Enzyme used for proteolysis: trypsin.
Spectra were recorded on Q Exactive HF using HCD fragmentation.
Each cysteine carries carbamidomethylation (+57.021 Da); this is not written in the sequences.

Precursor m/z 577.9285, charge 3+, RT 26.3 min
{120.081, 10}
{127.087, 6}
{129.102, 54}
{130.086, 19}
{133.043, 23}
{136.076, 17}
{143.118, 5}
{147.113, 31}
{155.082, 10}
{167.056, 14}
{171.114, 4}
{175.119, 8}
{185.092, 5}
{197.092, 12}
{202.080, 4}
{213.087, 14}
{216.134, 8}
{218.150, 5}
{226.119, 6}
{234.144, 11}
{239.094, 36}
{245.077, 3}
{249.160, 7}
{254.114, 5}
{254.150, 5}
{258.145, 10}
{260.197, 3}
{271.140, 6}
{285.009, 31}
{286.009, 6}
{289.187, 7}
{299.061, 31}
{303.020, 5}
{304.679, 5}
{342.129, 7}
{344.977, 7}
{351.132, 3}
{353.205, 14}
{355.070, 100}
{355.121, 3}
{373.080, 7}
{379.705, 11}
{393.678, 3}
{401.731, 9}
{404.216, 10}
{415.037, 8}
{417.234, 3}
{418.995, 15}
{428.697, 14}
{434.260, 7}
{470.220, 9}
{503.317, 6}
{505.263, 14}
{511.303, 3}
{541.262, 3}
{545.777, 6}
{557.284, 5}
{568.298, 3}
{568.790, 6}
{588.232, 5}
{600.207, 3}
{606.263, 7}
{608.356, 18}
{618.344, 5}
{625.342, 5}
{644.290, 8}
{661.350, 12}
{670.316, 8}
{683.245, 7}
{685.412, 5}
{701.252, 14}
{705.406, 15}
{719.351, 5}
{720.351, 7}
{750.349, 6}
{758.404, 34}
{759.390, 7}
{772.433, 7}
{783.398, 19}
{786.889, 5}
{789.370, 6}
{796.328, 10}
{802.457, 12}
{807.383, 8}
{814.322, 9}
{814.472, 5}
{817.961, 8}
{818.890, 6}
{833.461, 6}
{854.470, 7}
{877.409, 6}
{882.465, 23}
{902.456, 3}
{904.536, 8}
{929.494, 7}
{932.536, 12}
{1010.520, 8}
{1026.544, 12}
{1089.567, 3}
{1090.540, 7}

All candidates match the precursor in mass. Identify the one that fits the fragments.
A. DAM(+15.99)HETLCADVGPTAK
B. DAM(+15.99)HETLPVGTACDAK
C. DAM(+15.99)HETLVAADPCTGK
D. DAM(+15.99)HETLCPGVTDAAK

D, that is, DAM(+15.99)HETLCPGVTDAAK. Matched b and y fragment ions: 7 for A, 5 for B, 4 for C and 11 for D.

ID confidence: almost certain, 98%
Fragment assignments:
| m/z | ion |
|---|---|
| 129.102 | y1-H2O |
| 758.404 | y8 |
| 147.113 | y1 |
| 133.043 | immonium C(cam) |
| 130.086 | y1-NH3 |
| 701.252 | b6 |
| 505.263 | y5 |
| 661.350 | y7 |
| 379.705 | y8^2 |
| 796.328 | b7-H2O |
| 404.216 | y4 |
| 342.129 | b6-H2O^2 |
| 683.245 | b6-H2O |
| 289.187 | y3 |
| 218.150 | y2 |
| 600.207 | b5 |
| 351.132 | b6^2 |